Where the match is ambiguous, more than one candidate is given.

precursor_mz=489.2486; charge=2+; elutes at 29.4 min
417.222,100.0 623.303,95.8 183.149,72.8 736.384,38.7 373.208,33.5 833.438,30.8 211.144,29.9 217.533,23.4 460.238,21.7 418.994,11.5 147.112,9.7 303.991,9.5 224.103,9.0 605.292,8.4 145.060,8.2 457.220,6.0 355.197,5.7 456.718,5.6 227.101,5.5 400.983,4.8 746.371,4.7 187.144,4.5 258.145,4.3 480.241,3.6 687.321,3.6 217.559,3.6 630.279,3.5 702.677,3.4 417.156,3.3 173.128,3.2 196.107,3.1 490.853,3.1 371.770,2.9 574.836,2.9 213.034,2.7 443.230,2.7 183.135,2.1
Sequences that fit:
- GSSSAKSEPK (very low, 30%)
Neutral mass: 976.483 Da
Matched peaks: 145.060 = b2, 147.112 = y1, 355.197 = y3-H2O, 373.208 = y3, 417.222 = y8^2, 460.238 = y4, 480.241 = prec-H2O^2, 605.292 = b7, 833.438 = y8

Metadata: Species: Danio rerio. The sample: material: photoreceptor outer segments (retina); genotype: wild type sibling; time: adult, 5 months; extract: sucrose gradient enriched outer segments. Digestion of the proteins employed trypsin. Instrument: Q Exactive HF; fragmentation: HCD.